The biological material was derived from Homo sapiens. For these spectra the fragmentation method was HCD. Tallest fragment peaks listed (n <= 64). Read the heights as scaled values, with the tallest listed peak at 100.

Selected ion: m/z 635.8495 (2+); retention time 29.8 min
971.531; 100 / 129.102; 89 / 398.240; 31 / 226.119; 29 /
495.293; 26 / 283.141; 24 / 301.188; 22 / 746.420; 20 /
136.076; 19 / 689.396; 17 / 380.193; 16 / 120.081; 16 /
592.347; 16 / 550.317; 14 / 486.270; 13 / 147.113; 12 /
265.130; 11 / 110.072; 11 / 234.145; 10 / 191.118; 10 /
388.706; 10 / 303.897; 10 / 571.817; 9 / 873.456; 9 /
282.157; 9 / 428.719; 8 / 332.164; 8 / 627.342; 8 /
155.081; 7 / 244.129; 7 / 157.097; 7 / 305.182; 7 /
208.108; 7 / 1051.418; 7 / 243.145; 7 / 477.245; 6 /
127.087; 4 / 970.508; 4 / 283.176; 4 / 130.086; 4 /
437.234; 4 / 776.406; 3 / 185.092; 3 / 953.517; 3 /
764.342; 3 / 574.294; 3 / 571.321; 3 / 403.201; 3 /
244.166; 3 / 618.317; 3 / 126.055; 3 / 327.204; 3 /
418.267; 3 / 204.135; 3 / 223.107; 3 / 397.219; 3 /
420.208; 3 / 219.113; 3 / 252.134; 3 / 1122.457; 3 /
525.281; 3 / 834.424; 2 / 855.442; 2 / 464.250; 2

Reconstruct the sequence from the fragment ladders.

The neutral mass of the precursor (m/z 635.8495, 2+) is 1269.684 Da.

From the C-terminus, the y series, with water plus one proton (19.018) as its origin:
y1 147.113: +128.095 = K
y2 204.135: +57.022 = G
y3 301.188: +97.053 = P
y4 398.240: +97.052 = P
y5 495.293: +97.053 = P
y6 592.347: +97.054 = P
y7 689.396: +97.049 = P
y8 746.420: +57.024 = G
y10 971.531: +225.111 = a gap (could be P + Q, in either order)
Gap from the last y ion to MH+: 299.16 = a gap (could be L/I + W, in either order)

b ions read from the N-terminal end; the starting point is a proton (1.007):
b(n) 397.219: +396.212 = an open gap
b(n) 525.281: +128.062 = Q
b(n) 776.406: +251.125 = an open gap
b(n) 873.456: +97.050 = P
b(n) 970.508: +97.052 = P
Spacing between the final b ion and MH+ minus water: 282.17 = an open gap

b 397.219 plus y 971.531 differs from the neutral mass plus two protons by 97.05 = P

Partial sequence: (299.16 Da)PQGPPPPPGK.

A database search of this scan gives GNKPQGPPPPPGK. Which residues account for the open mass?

299.16 = GNK (calculated 299.159)
The peptide's calculated mass is 1269.683 Da.

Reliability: near certain
Matched peaks: 971.531 (y10+) | 129.102 (y1-H2O+) | 398.240 (y4+) | 226.119 (int(PQ)) | 495.293 (y5+) | 283.141 (b3-NH3+) | 301.188 (y3+) | 746.420 (y8+) | 689.396 (y7+) | 380.193 (b4-NH3+) | 592.347 (y6+) | 550.317 (y11++) | 486.270 (y10++) | 147.113 (y1+) | 388.706 (b8++) | 873.456 (b9+) | 282.157 (b3-H2O+) | 428.719 (b9-NH3++) | 627.342 (prec-NH3++) | 155.081 (int(GP)) | 243.145 (int(NK)) | 477.245 (b10-NH3++) | 127.087 (int(GP-CO)) | 970.508 (b10+) | 283.176 (y3-H2O+) | 130.086 (y1-NH3+) | 437.234 (b9++) | 776.406 (b8+) | 204.135 (y2+) | 397.219 (b4+) | 252.134 (int(GPP)) | 525.281 (b5+) | 855.442 (b9-H2O+)